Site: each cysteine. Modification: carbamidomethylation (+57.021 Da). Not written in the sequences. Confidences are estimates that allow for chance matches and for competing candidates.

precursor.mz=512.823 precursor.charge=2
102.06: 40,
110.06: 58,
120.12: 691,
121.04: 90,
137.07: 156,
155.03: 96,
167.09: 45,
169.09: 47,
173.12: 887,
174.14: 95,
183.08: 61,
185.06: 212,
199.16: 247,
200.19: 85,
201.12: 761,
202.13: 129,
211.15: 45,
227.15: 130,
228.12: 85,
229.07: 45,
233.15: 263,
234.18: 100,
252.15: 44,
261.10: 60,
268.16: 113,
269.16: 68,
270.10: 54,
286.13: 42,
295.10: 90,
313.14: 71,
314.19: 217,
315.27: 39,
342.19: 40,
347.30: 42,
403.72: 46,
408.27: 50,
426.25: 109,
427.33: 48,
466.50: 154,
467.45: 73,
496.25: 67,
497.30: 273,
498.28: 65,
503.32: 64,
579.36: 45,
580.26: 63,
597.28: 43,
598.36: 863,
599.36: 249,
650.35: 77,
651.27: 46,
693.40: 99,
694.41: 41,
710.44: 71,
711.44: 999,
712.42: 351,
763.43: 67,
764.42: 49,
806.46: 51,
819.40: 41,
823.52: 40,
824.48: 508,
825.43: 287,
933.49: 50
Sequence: SLILTALQR[+10.0083] (99%)
Formula: C39[13C]6H83N9[15N]4O13; Monoisotopic mass: 1023.6316 Da; From protein: Importin-4 (IPO4, Q8TEX9); Protein positions: 82-90; Residues the ladder does not order: S1-L2
Ions assigned: 185.06 is y1, 313.14 is y2, 426.25 is y3, 497.30 is y4, 598.36 is y5, 711.44 is y6, 824.48 is y7, 201.12 is b2, 314.19 is b3, 167.09 is y1-H2O, 295.10 is y2-H2O, 408.27 is y3-H2O, 580.26 is y5-H2O, 693.40 is y6-H2O, 806.46 is y7-H2O, 183.08 is b2-H2O, 823.52 is b8-NH3, 173.12 is a2, 286.13 is a3, 498.28 is y4 13C, 825.43 is y7 13C

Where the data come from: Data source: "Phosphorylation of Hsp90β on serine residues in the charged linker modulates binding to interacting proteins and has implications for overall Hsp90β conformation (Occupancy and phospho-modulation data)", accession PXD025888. The sample analysed here came from Homo sapiens. Instrument = Orbitrap Fusion. Fragments were measured at unit resolution, so match them within 0.5 m/z.